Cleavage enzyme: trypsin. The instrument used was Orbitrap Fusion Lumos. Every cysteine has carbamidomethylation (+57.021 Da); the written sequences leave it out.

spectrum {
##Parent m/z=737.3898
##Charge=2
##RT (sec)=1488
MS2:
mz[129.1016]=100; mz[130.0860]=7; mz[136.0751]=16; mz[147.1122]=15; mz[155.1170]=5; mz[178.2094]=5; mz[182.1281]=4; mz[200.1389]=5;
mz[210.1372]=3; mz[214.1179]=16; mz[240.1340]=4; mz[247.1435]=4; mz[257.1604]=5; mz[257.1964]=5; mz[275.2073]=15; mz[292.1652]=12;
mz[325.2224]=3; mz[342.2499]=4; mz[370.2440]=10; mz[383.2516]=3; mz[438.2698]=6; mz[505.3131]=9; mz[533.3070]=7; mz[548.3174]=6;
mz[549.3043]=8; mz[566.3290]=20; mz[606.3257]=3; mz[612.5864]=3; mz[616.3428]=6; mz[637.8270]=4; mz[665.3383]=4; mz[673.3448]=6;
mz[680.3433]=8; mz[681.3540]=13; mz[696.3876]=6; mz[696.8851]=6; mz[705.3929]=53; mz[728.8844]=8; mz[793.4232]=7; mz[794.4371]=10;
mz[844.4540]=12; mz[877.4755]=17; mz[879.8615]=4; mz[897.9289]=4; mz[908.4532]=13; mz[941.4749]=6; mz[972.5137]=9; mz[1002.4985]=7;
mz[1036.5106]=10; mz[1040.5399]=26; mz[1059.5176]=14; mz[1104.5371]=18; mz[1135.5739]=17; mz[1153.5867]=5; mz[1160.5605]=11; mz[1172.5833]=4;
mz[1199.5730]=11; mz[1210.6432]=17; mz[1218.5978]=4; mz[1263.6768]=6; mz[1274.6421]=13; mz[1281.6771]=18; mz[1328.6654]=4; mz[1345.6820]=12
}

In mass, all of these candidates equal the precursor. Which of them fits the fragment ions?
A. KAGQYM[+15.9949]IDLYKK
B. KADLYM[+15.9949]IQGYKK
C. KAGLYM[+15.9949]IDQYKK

Which one? C, KAGLYM[+15.9949]IDQYKK. Matched b and y ions: 11 for A, 10 for B and 21 for C.

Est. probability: 99%
Fragment matches: y1 (147.11) | y2 (275.21) | y3 (438.27) | y4 (566.33) | y5 (681.35) | y6 (794.44) | y7 (941.47) | y8 (1104.54) | y10 (1274.64) | y10 2+ (637.83) | y11 (1345.68) | y11 2+ (673.34) | b2 (200.14) | b3 (257.16) | b4 (370.24) | b5 (533.31) | b6 (680.34) | b7 (793.42) | b8 (908.45) | b9 (1036.51) | b10 (1199.57) | y1-H2O (129.10) | y1-NH3 (130.09) | y2-H2O (257.20) | y4-H2O (548.32) | y4-NH3 (549.30) | y7-CH4SO (877.48) | y8-CH4SO (1040.54) | y10-CH4SO (1210.64) | y11-CH4SO (1281.68) | b2-H2O (182.13) | b3-NH3 (240.13) | b6-CH4SO (616.34) | b8-CH4SO (844.45) | b9-CH4SO (972.51) | b10-CH4SO (1135.57) | b11-CH4SO (1263.68) | a4 (342.25) | a5 (505.31) | precursor-CH4SO 2+ (705.39) | precursor-NH3 2+ (728.88) | Imm-Y (136.08)